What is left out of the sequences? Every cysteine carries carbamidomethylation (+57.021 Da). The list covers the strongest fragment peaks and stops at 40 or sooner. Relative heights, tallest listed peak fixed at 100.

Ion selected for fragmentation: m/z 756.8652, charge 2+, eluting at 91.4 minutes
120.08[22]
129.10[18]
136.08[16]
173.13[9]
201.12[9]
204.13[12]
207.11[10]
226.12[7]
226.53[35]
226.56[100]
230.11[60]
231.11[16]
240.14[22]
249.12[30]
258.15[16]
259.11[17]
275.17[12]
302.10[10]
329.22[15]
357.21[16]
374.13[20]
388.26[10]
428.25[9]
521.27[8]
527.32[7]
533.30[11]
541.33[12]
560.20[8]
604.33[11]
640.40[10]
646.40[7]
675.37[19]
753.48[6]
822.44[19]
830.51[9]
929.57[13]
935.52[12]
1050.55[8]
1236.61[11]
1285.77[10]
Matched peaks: 204.13: y2 +GK | 275.17: y3 +A | 388.26: y4 +L | 604.33: y6 +SE | 675.37: y7 +A | 822.44: y8 +F | 935.52: y9 +L | 1050.55: y10 +D | 1236.61: y12 +DA | 129.10: y1-H2O | 258.15: y3-NH3 | 259.11: b2-H2O | 374.13: b3-H2O | 560.20: b5-H2O | 249.12: a2 | 302.10: int(DAD) | 120.08: immonium F
Shortlist:
1. EFDADLFASELAGK - 99%
Modified residues: none
Chemical formula: C68H101N15O24
Intensity explained: 38%
Source protein: Peptidase M48 domain-containing protein (CBS1_06550, A0ABX5QSE0)
Protein's organism: Fervidobacterium changbaicum
Precursor neutral mass: 1511.716 Da

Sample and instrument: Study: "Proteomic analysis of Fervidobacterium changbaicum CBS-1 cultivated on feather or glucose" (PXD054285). In terms of species, the sample is from Fervidobacterium changbaicum. Recorded for this sample: strain: CBS-1; genome: CP026721. Peptides were produced with trypsin as the protease. MS used: Orbitrap Exploris 480.